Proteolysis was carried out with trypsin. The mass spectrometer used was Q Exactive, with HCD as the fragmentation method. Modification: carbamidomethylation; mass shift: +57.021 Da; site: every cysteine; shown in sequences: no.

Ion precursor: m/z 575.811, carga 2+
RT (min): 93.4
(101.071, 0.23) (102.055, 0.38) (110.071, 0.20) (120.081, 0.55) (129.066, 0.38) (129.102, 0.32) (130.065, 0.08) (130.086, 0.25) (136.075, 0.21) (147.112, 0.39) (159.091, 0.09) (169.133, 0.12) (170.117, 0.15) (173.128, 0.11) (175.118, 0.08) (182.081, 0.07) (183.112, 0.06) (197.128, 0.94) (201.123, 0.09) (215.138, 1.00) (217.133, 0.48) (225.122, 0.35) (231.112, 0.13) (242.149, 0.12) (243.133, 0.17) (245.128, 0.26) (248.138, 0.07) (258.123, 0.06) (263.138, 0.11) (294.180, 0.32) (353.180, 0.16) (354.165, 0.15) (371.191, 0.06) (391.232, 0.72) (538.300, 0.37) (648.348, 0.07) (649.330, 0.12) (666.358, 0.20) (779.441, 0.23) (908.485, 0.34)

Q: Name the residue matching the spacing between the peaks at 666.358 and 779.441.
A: Spacing 113.083 -> leucine or isoleucine (L/I), residue mass 113.084.

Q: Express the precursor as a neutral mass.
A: It is 1149.607 Da, since (m/z − 1.00728) × 2 gives that value.

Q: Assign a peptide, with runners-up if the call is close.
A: EIEIQFPFK, confident

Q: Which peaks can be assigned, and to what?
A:
101.071: imm. Q
102.055: a1
120.081: imm. F
129.102: y1-H2O
130.086: y1-NH3
147.112: y1
215.138: a2
217.133: internal-FP-CO
225.122: b2-H2O
242.149: internal-IQ
243.133: b2
245.128: internal-FP
294.180: y2
353.180: internal-EIQ-H2O
354.165: b3-H2O
371.191: internal-EIQ
391.232: y3
538.300: y4
649.330: y5-NH3
666.358: y5
779.441: y6
908.485: y7

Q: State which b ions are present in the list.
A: b2.

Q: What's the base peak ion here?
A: The ion a2 accounts for m/z 215.138: the first 2 residues (EI), charge 1+, minus CO.

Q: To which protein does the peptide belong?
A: Galectin (Bm2916, A0A0K0J811), residues 244 to 252.

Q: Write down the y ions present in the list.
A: y1, y2, y3, y4, y5, y6 and y7.